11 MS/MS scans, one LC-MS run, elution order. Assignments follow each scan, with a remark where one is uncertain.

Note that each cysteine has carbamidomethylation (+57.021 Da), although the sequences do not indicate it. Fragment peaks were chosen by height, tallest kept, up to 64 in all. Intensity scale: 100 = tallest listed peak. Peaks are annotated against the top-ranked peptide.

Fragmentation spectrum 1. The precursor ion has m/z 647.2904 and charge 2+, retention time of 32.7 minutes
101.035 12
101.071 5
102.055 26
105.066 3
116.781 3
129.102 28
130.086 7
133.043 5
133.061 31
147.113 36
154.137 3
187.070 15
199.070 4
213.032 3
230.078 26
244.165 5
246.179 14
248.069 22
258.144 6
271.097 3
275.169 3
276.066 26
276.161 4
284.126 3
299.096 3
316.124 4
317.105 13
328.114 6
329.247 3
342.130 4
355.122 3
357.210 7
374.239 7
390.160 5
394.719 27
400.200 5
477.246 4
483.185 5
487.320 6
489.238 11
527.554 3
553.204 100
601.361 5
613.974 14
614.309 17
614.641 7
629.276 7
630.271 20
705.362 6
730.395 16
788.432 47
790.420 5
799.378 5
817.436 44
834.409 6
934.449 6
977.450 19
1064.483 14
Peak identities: y1 at 147.113, y2 at 246.179, y3 at 374.239, y4 at 487.320, y5 at 601.361, y6 at 730.395, y7 at 817.436, y8 at 977.450, y8^2 at 489.238, y9 at 1064.483, b1 at 101.035, b2 at 230.078, b3 at 317.105, y1-H2O at 129.102, y1-NH3 at 130.086, y3-NH3 at 357.210, b3-H2O at 299.096, imm Q at 101.071, imm E at 102.055, imm C(cam) at 133.043
Ranked matches: {"[Carbamyl]-GESCSENLQVK": "very strong"}

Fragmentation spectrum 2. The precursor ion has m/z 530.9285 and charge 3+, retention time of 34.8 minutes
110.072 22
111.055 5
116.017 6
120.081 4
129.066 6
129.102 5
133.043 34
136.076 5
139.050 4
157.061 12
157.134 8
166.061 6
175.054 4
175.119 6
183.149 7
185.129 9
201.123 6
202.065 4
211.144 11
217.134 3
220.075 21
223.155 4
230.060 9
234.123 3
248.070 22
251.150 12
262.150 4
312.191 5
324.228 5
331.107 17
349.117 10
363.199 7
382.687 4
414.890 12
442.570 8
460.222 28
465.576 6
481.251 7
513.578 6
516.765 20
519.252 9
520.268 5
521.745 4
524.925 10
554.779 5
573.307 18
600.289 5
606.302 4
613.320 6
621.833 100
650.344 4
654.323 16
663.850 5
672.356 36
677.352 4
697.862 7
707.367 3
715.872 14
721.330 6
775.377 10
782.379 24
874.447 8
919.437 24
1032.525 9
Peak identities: y1 at 175.119, y2 at 262.150, y3 at 363.199, y5 at 654.323, y6 at 782.379, y7 at 919.437, y7^2 at 460.222, y8 at 1032.525, y8^2 at 516.765, y9^2 at 573.307, y10^2 at 621.833, y10^3 at 414.890, y11^2 at 672.356, y12^2 at 715.872, b2 at 248.070, b3 at 349.117, y6-H2O^2 at 382.687, y10-NH3^2 at 613.320, b2-H2O at 230.060, b3-H2O at 331.107, a1 at 133.043, a2 at 220.075, prec-H2O^3 at 524.925, internal PL-CO at 183.149, internal PL at 211.144, internal LH-CO at 223.155, internal LH at 251.150, internal TPL at 312.191, internal PLL at 324.228, imm H at 110.072, imm Y at 136.076
Ranked matches: {"CSTPLLHQQYTSR": "very strong"}

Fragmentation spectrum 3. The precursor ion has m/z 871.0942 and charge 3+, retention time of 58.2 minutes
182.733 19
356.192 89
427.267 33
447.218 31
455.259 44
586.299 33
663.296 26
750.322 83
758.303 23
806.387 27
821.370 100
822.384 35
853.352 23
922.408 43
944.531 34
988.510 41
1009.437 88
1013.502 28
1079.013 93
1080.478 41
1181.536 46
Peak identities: y5 at 447.218, y7 at 663.296, y8 at 750.322, y9 at 821.370, y10 at 922.408, y11 at 1009.437, y12 at 1080.478, y13 at 1181.536, y22^2 at 1013.502, y23^2 at 1079.013, b4 at 356.192, b5 at 455.259, b6 at 586.299, b8 at 806.387, a5 at 427.267
Ranked matches: {"GVQAVMGYKPGSGVVTASTASSEN[Deamidated]GAGK": "strong"}

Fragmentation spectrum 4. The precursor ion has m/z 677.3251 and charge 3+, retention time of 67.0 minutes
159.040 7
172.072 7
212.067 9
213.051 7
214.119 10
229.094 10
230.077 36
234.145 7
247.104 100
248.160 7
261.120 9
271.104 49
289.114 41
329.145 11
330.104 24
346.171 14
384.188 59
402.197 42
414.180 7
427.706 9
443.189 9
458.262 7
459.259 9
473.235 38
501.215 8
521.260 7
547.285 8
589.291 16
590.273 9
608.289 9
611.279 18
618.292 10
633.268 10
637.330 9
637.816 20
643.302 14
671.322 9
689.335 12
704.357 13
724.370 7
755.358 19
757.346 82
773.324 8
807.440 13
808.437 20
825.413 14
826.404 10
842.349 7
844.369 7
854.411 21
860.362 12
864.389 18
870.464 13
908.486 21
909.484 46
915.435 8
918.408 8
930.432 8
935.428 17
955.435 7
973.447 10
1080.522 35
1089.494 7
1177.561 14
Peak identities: y2 at 248.160, y5 at 521.260, y6 at 608.289, y7 at 755.358, y10 at 1080.522, y11^2 at 589.291, y12^2 at 637.816, y4-H2O at 402.197, y6-H2O at 590.273, prec-H2O^3 at 671.322
Ranked matches: {"[Acetyl]-IERGEEPPPEVFSTGDTK": "strong"}

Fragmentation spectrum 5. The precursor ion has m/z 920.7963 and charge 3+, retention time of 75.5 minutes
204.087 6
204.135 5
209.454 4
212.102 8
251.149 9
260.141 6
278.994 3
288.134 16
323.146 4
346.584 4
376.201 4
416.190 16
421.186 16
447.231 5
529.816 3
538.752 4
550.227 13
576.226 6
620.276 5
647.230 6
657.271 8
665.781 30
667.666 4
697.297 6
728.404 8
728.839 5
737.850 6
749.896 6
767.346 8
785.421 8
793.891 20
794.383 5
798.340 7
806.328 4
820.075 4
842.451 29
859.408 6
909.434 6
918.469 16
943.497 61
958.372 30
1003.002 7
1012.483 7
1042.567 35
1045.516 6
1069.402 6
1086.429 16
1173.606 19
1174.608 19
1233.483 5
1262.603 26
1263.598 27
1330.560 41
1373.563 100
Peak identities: y4 at 376.201, y5 at 447.231, y8 at 728.404, y9 at 785.421, y10 at 842.451, y11 at 943.497, y12 at 1042.567, y13 at 1173.606, b2 at 251.149, b7 at 767.346, b12 at 1262.603, b15^2 at 793.891, b16^2 at 859.408, b14-NH3^2 at 728.839, internal GGP at 212.102, y13 M+1 at 1174.608, b12 M+1 at 1263.598
Ranked matches: {"LHPTSCAPNGLNPNLMVTGGPALAGSGR at M+1": "strong"}

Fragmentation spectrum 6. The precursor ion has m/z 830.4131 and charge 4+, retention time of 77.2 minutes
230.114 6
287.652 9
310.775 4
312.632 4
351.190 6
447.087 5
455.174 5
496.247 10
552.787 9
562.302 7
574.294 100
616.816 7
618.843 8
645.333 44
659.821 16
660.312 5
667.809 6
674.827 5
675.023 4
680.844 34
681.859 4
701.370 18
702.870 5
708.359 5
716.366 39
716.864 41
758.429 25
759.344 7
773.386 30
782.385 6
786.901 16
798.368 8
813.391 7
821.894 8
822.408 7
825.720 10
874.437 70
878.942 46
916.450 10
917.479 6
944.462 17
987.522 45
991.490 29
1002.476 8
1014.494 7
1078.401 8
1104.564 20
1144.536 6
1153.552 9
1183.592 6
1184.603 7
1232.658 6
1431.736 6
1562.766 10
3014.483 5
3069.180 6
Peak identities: y5 at 574.294, y5^2 at 287.652, y6 at 645.333, y7 at 773.386, y8 at 874.437, y9 at 987.522, y15^2 at 786.901, y17^2 at 878.942, y18^2 at 944.462, b9 at 991.490, b9^2 at 496.247, b10 at 1104.564, b10^2 at 552.787, b11^2 at 616.816, b12^2 at 680.844, b13 at 1431.736, b13^2 at 716.366, b14 at 1562.766, b6-H2O at 660.312, b15-NH3^2 at 821.894, internal TQ at 230.114, b13^2 M+1 at 716.864
Ranked matches: {"LPNHDTN[Deamidated]VVIQQAMPSPQSSSVITQAPSTNR": "moderate", "LPN[Deamidated]HDTNVVIQQAMPSPQSSSVITQAPSTNR": "very weak"}

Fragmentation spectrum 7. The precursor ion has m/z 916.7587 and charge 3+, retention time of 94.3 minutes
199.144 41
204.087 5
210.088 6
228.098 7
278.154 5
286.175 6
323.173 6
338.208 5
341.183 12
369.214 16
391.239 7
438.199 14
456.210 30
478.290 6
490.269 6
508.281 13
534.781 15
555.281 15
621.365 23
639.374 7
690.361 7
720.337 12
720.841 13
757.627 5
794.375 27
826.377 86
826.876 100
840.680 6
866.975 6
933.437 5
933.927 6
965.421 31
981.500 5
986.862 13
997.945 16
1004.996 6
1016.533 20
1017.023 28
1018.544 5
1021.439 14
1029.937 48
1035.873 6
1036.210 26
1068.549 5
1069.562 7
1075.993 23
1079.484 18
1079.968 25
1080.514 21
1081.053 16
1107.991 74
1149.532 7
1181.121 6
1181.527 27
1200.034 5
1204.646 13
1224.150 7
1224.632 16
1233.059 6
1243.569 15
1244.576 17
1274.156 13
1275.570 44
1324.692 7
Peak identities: y3 at 478.290, y10^2 at 720.337, y12^2 at 826.377, y14^2 at 965.421, y15^2 at 1029.937, y16^2 at 1079.484, y17^2 at 1107.991, y18^2 at 1181.527, y20^2 at 1275.570, b2 at 199.144, b3 at 286.175, y12-CH4SO^2 at 794.375, y15-CH4SO^2 at 997.945, y15-NH3^2 at 1021.439, y17-CH4SO^2 at 1075.993, y20-CH4SO^2 at 1243.569, b4-H2O at 369.214, y10^2 M+1 at 720.841, y12^2 M+1 at 826.876
Ranked matches: {"VVSTFGVEYDPDTM[Oxidation]QFHWDRFR": "strong"}

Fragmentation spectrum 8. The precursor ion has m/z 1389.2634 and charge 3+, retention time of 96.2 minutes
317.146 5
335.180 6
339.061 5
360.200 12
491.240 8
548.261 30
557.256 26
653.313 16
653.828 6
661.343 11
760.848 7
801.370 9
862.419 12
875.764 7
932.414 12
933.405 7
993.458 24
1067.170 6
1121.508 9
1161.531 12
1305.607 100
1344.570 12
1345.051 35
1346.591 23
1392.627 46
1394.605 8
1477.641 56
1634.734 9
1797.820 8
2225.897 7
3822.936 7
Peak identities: y3 at 360.200, y4 at 491.240, y5 at 548.261, y6 at 661.343, y8 at 862.419, y9 at 993.458, y11 at 1121.508, y13 at 1305.607, y13^2 at 653.313, y14 at 1392.627, y15^2 at 760.848, y16 at 1634.734, y17 at 1797.820, y25^2 at 1344.570, b6 at 557.256, b8 at 801.370, b9 at 932.414, b11 at 1161.531, b13 at 1346.591, b14 at 1477.641
Ranked matches: {"VPGSSEPFMTQGQMPNSSMQDMYNQSPSGAMSNLGMGQR at M+1": "strong"}

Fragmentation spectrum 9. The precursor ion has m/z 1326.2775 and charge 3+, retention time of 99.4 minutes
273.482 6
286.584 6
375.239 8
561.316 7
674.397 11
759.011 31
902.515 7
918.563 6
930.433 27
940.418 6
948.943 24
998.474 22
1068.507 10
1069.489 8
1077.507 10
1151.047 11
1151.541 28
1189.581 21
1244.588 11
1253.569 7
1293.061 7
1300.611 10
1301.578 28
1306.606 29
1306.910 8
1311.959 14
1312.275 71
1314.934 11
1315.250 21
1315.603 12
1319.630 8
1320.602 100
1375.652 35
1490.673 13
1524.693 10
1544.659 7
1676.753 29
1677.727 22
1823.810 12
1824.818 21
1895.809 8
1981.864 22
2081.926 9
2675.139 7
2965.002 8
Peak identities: y3 at 375.239, y4 at 561.316, y5 at 674.397, y7 at 902.515, y10 at 1189.581, y12 at 1375.652, y13 at 1490.673, y15 at 1676.753, y16 at 1823.810, y18 at 1981.864, b7 at 930.433, b16^2 at 948.943, b17^2 at 998.474, b19^2 at 1077.507, b20^2 at 1151.047, b23^2 at 1301.578, y11-H2O at 1300.611, b16-NH3^2 at 940.418, b19-H2O^2 at 1068.507, b23-NH3^2 at 1293.061, prec-NH3^3 at 1320.602, b20^2 M+1 at 1151.541, y16 M+1 at 1824.818
Ranked matches: {"[Carbamyl]-NLHTHHFPSPLSNNQEVSAFGEDGEGDDLDLWTVR": "strong"}

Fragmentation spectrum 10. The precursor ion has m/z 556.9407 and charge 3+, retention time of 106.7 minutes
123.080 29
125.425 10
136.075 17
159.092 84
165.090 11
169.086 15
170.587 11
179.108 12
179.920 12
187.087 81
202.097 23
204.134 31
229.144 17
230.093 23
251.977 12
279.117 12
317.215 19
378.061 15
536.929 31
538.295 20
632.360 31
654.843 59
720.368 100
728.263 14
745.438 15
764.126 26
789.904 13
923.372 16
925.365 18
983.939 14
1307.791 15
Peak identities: y2 at 204.134, y3 at 317.215, y6 at 632.360, y7 at 745.438, y11^2 at 654.843, y12^2 at 720.368, b1 at 230.093, a1 at 202.097, imm Y at 136.075, imm W at 159.092
Ranked matches: {"[Carbamyl]-WMDRYEIDSLIGK": "very strong"}

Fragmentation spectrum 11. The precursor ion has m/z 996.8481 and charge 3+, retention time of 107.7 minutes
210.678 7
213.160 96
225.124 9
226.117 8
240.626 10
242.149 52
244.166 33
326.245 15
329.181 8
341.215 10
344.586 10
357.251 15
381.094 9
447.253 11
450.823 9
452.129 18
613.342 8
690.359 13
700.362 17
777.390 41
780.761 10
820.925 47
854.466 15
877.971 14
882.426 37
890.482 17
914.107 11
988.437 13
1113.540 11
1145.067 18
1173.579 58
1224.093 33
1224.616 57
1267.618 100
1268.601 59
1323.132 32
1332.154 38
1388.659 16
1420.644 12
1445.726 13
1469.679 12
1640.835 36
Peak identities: y2 at 244.166, y3 at 357.251, y14 at 1640.835, y14^2 at 820.925, y20^2 at 1145.067, y21^2 at 1173.579, y22^2 at 1224.093, y23^2 at 1267.618, b2 at 213.160, b3 at 326.245, y6-NH3^2 at 341.215, y24-NH3^2 at 1323.132, internal IQ at 242.149, internal IQS at 329.181
Ranked matches: {"LVIQSTGGGEEYLPVSHTCFNLLDLPK at M+1": "strong"}

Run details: Taxon: Homo sapiens. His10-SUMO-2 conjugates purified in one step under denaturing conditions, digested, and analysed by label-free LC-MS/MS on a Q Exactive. Recorded for this sample: strain: U2OS; extract: His10-SUMO-2 conjugate purification (denaturing). The enzyme used for digestion was trypsin. The peptide ions were fragmented by HCD.